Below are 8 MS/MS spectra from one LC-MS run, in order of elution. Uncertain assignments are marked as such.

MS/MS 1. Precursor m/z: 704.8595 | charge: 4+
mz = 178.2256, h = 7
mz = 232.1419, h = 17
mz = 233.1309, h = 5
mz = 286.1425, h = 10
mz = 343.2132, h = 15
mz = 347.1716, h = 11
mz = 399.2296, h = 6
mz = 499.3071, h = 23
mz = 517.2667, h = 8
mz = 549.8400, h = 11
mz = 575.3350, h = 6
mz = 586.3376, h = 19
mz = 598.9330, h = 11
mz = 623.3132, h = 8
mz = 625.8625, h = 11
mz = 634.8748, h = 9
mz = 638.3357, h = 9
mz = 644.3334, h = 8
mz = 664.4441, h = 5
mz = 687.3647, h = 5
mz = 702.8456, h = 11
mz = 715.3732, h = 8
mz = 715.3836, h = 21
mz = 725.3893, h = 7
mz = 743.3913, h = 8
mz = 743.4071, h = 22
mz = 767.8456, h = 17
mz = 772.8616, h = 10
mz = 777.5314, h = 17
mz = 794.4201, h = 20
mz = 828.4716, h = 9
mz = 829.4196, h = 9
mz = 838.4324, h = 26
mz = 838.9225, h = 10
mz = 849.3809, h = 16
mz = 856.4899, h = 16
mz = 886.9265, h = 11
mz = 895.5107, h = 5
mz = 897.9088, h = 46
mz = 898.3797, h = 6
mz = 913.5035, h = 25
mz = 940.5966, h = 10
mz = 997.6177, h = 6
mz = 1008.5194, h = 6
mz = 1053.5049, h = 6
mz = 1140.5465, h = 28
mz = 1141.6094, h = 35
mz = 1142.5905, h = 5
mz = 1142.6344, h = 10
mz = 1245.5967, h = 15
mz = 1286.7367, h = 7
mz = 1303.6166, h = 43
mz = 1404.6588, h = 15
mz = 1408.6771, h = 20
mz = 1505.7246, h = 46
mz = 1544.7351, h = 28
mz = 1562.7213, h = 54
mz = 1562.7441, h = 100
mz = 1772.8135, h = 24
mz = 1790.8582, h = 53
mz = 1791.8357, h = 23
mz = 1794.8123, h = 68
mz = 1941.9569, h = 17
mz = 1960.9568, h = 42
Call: DKELGTVIGIDLGTTYSC(+57.02)VGVYKN(+0.98)GR
ID confidence: 98%
Close rivals: none close
Peak identities: 232.1419 = y2, 347.1716 = y3, 638.3357 = y5, 794.4201 = y7, 1053.5049 = y9, 1140.5465 = y10, 1303.6166 = y11, 1404.6588 = y12, 702.8456 = y12++, 1505.7246 = y13, 1562.7213 = y14, 1790.8582 = y16, 1960.9568 = y18, 644.3334 = b6, 743.3913 = b7, 856.4899 = b8, 913.5035 = b9, 1141.6094 = b11, 1544.7351 = y14-H2O, 772.8616 = y14-H2O++, 829.4196 = y15-H2O++, 1772.8135 = y16-H2O, 886.9265 = y16-H2O++, 725.3893 = b7-H2O, 895.5107 = b9-H2O, 286.1425 = internal GID, 399.2296 = internal IGID

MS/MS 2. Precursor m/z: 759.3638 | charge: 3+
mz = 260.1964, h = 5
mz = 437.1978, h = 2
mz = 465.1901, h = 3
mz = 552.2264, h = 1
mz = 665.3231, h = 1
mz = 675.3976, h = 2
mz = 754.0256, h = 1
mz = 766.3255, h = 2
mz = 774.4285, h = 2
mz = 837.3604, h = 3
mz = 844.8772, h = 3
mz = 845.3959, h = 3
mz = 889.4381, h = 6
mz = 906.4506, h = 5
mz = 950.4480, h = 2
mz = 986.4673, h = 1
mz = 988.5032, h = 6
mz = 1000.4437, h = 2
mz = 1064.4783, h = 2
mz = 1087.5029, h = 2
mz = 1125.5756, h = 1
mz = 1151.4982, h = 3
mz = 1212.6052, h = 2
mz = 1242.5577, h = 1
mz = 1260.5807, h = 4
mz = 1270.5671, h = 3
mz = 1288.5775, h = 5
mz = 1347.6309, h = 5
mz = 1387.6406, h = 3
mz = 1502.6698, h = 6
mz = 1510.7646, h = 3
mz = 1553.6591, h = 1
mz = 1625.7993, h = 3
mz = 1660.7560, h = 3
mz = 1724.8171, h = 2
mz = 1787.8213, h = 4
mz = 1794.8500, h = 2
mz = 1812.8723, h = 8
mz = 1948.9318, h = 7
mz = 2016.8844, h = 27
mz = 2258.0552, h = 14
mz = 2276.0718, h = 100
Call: C(+39.99)LAHSVDALNSHVDWVNDIK
ID confidence: 70%
Close rivals: other (30%)
Peak identities: 260.1964 = y2, 774.4285 = y6, 889.4381 = y7, 988.5032 = y8, 1125.5756 = y9, 1212.6052 = y10, 1510.7646 = y13, 1625.7993 = y14, 906.4506 = y16++, 1948.9318 = y17, 465.1901 = b4, 552.2264 = b5, 766.3255 = b7, 837.3604 = b8, 950.4480 = b9, 1064.4783 = b10, 1151.4982 = b11, 1288.5775 = b12, 1387.6406 = b13, 1502.6698 = b14, 844.8772 = b15++, 1787.8213 = b16, 2016.8844 = b18, 1794.8500 = y16-NH3, 1270.5671 = b12-H2O, 1000.4437 = b18-NH3++, 437.1978 = a4, 1260.5807 = a12, 2276.0718 = prec

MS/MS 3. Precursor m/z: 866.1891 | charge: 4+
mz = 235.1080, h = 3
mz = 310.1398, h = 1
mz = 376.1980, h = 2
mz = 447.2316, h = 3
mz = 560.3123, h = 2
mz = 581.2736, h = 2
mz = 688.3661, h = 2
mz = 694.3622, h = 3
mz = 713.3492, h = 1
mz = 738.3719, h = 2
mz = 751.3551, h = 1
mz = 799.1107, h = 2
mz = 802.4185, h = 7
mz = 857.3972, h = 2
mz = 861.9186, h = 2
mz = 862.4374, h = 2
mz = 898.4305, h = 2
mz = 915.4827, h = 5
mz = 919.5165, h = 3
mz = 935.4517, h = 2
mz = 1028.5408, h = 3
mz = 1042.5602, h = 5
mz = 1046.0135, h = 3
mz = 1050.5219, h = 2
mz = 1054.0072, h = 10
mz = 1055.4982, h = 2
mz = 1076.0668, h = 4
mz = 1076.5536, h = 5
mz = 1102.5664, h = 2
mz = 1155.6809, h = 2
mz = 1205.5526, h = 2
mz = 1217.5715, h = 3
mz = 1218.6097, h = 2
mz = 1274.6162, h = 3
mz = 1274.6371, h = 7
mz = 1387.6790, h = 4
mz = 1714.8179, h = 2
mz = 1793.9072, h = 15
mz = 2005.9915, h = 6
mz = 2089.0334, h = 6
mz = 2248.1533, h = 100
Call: KGYPPN(+0.98)APYNAIHVGAAAPDTPTELINQLASGGR
ID confidence: 40%
Close rivals: KGYPPNAPYN(+0.98)AIHVGAAAPDTPTELINQLASGGR (35%); other (25%)
The peaks do not settle the modification site.
Peak identities (best match): 376.1980 = y4, 447.2316 = y5, 560.3123 = y6, 688.3661 = y7, 802.4185 = y8, 915.4827 = y9, 861.9186 = b17++, 1793.9072 = b18, 2005.9915 = b20, 1054.0072 = b21++, 1217.5715 = b24++, 1387.6790 = b27++, 2089.0334 = b21-H2O, 310.1398 = internal PPN(+0.98)

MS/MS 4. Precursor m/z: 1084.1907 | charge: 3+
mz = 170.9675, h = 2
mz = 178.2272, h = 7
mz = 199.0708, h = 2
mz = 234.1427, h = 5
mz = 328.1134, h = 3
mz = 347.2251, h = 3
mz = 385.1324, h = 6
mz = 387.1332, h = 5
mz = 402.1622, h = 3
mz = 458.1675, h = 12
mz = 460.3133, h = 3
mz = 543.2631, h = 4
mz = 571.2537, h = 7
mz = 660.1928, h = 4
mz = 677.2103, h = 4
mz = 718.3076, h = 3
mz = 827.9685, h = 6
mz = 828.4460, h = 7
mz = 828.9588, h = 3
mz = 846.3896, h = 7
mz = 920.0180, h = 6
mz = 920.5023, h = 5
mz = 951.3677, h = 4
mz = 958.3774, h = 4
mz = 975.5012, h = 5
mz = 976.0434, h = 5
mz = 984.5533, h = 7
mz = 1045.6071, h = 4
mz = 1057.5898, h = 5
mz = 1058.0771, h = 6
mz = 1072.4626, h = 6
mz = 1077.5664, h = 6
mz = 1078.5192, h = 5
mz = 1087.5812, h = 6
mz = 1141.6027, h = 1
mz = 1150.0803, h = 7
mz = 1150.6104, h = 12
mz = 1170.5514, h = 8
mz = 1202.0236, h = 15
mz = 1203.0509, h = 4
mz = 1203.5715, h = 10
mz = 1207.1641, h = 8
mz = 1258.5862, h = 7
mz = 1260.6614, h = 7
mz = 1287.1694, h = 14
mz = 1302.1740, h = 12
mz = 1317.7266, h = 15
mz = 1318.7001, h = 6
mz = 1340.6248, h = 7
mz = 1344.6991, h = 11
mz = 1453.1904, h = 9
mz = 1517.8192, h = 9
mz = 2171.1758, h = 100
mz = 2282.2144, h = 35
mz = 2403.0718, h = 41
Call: ESEGC(+57.02)DC(+57.02)LQGFQ(+0.98)LAHSLGGGTGSGLGTLLISK
ID confidence: 55%
Close rivals: ESEGC(+57.02)DC(+57.02)LQ(+0.98)GFQLAHSLGGGTGSGLGTLLISK (25%); ESEGC(+57.02)DC(+57.02)LQGFQLAHSLGGGTGSGLGTLLISK selected as M+1 (10%)
The extra dalton could be deamidation or an isotope peak.
Peak identities (best match): 234.1427 = y2, 347.2251 = y3, 460.3133 = y4, 1045.6071 = y11, 1317.7266 = y15, 827.9685 = y18++, 920.0180 = y20++, 984.5533 = y21++, 1058.0771 = y22++, 1150.6104 = y24++, 1207.1641 = y25++, 1287.1694 = y26++, 1344.6991 = y27++, 1453.1904 = y29++, 976.0434 = y21-NH3++, 1077.5664 = y23-H2O++, 2282.2144 = y24-H2O, 1141.6027 = y24-H2O++, 199.0708 = b2-H2O, 328.1134 = b3-H2O, 385.1324 = b4-H2O, 660.1928 = b6-H2O, 1078.5192 = prec-NH3+++

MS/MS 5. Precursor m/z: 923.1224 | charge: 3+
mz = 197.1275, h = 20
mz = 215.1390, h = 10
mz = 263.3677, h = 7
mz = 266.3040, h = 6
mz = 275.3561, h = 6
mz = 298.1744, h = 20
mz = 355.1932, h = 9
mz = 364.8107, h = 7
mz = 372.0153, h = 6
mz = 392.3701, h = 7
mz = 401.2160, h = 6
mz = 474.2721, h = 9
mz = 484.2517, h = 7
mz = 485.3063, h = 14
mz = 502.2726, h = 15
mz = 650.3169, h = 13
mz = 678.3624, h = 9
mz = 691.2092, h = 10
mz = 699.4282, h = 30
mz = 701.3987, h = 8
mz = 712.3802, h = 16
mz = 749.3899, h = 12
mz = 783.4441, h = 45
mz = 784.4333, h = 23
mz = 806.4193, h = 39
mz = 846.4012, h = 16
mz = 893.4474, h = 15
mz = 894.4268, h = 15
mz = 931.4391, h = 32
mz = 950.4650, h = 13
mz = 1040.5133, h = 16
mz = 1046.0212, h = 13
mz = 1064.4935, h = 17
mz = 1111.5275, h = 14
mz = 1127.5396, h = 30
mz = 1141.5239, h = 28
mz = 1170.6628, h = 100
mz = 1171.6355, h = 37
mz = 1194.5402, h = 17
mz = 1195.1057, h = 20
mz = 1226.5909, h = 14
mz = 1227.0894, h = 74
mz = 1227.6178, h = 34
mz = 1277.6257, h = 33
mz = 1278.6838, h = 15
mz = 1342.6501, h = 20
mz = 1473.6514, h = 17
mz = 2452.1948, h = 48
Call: LTTPTYGDLN(+0.98)HLVSLTM(+15.99)SGVTTC(+57.02)LR
ID confidence: 55%
Close rivals: other (45%)
Peak identities: 650.3169 = y5, 749.3899 = y6, 806.4193 = y7, 893.4474 = y8, 1141.5239 = y10, 1046.0212 = y19++, 1127.5396 = y20++, 2452.1948 = y22, 1226.5909 = y22++, 215.1390 = b2, 894.4268 = y16-H2O++, 197.1275 = b2-H2O, 298.1744 = b3-H2O

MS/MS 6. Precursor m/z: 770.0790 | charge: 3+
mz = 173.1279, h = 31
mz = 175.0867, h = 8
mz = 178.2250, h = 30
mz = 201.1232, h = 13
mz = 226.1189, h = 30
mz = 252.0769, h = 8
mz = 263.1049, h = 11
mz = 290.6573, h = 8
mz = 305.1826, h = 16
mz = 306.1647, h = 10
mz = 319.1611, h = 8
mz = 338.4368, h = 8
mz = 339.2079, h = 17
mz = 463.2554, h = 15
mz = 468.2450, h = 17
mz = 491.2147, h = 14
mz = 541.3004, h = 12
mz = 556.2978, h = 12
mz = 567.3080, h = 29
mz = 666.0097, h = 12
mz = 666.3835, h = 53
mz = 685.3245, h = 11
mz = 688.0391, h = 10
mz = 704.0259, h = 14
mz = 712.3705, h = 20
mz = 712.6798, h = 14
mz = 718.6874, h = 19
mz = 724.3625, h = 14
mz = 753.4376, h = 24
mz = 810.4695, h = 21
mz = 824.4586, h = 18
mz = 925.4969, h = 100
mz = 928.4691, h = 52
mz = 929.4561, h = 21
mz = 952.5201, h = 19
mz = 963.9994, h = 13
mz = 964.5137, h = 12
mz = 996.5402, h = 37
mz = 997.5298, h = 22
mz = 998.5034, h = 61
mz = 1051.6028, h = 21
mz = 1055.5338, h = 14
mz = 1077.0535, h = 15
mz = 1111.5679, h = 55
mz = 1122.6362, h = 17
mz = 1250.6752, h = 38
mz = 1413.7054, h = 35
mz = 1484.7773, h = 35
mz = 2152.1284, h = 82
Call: GVPQIEVVFDIDAN(+0.98)GIVHVSAK
ID confidence: 90%
Close rivals: none close
Peak identities: 305.1826 = y3, 541.3004 = y5, 810.4695 = y8, 925.4969 = y9, 463.2554 = y9++, 996.5402 = y10, 1111.5679 = y11, 556.2978 = y11++, 963.9994 = y18++, 2152.1284 = y20, 201.1232 = y2-NH3, 952.5201 = b9-NH3, 468.2450 = internal PQIE, 567.3080 = internal PQIEV

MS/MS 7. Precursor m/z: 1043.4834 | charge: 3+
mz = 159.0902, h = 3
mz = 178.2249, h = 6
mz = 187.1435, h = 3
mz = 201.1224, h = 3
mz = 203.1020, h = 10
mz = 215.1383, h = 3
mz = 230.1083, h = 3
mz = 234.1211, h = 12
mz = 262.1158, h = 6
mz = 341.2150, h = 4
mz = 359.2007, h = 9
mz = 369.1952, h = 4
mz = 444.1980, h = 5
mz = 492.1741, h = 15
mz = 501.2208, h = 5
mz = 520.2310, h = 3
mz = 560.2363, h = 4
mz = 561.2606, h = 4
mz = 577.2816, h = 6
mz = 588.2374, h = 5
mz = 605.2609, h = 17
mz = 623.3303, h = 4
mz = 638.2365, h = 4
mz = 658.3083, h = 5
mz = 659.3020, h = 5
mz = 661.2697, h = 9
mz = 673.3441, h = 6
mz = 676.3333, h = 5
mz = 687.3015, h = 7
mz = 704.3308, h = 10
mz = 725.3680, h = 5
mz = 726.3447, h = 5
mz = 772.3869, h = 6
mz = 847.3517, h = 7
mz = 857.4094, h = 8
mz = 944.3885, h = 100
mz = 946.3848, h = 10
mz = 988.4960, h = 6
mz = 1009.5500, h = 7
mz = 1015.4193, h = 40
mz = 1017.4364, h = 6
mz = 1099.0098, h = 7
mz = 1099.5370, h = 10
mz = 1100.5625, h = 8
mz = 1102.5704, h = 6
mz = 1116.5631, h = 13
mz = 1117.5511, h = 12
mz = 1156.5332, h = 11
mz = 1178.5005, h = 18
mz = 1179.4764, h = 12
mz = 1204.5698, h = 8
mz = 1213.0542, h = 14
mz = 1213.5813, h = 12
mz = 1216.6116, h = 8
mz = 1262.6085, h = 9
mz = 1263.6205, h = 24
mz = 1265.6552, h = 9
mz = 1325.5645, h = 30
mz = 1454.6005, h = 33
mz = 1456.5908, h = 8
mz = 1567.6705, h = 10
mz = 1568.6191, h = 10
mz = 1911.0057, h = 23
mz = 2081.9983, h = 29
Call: NFDDLVINN(+0.98)GKDTLIEFYAPWC(+57.02)GHC(+57.02)K selected as M+1
ID confidence: 85%
Close rivals: other (15%)
Peak identities: 444.1980 = y3, 501.2208 = y4, 944.3885 = y7, 1015.4193 = y8, 1178.5005 = y9, 1325.5645 = y10, 1454.6005 = y11, 1567.6705 = y12, 2081.9983 = y17, 1099.0098 = y18++, 262.1158 = b2, 492.1741 = b4, 605.2609 = b5, 704.3308 = b6, 588.2374 = b5-NH3, 687.3015 = b6-NH3, 1213.5813 = b11-H2O, 234.1211 = a2, 676.3333 = a6, 187.1435 = internal TL-CO, 215.1383 = internal TL, 159.0902 = imm(W)

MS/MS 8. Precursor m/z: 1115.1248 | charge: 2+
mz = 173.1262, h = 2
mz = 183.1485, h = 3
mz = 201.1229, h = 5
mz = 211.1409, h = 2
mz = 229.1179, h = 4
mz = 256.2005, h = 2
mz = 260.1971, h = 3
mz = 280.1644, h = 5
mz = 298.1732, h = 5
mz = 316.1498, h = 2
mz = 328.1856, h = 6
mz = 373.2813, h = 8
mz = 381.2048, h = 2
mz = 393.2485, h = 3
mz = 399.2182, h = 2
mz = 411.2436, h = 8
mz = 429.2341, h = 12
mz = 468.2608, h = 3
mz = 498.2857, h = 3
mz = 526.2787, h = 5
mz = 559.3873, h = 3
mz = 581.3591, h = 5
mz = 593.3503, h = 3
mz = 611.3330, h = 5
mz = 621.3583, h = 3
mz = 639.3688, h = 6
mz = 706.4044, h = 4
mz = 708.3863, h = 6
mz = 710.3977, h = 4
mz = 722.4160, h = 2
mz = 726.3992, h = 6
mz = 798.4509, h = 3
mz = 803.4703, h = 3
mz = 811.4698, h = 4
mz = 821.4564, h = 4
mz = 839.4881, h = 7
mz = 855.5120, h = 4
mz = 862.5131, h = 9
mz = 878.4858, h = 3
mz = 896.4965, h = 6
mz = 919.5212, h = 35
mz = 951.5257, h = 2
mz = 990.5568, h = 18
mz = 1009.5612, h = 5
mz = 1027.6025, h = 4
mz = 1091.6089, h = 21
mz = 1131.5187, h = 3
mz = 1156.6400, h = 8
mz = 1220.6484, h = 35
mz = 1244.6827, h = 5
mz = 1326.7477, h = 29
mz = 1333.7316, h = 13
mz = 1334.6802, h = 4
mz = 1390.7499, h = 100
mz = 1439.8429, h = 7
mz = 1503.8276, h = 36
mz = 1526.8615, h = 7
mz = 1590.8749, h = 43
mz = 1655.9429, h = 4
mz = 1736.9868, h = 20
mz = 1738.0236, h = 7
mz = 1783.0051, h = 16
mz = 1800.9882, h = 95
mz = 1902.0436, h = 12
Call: LDVTPLSLGIETAGGVM(+15.99)SVLIK
ID confidence: 99%
Close rivals: none close
Peak identities: 260.1971 = y2, 373.2813 = y3, 559.3873 = y5, 706.4044 = y6, 862.5131 = y8, 919.5212 = y9, 990.5568 = y10, 1091.6089 = y11, 1220.6484 = y12, 1333.7316 = y13, 1390.7499 = y14, 1503.8276 = y15, 1590.8749 = y16, 1800.9882 = y18, 1902.0436 = y19, 951.5257 = y19++, 229.1179 = b2, 328.1856 = b3, 429.2341 = b4, 526.2787 = b5, 639.3688 = b6, 726.3992 = b7, 839.4881 = b8, 896.4965 = b9, 1027.6025 = y11-CH4SO, 1326.7477 = y14-CH4SO, 1439.8429 = y15-CH4SO, 1526.8615 = y16-CH4SO, 1783.0051 = y18-H2O, 621.3583 = b6-H2O, 708.3863 = b7-H2O, 821.4564 = b8-H2O, 878.4858 = b9-H2O, 201.1229 = a2, 498.2857 = a5, 183.1485 = internal PL-CO, 211.1409 = internal PL, 280.1644 = internal VTP-H2O, 298.1732 = internal VTP, 316.1498 = internal DVT, 399.2182 = internal TPLS, 581.3591 = internal PLSLGI

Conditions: Organism(s): Drosophila melanogaster. The sample: strain: S2 cells; material: nuclear extract; extract: immunoprecipitation eluate. The digestion used trypsin. The spectra were recorded on Orbitrap Fusion Lumos.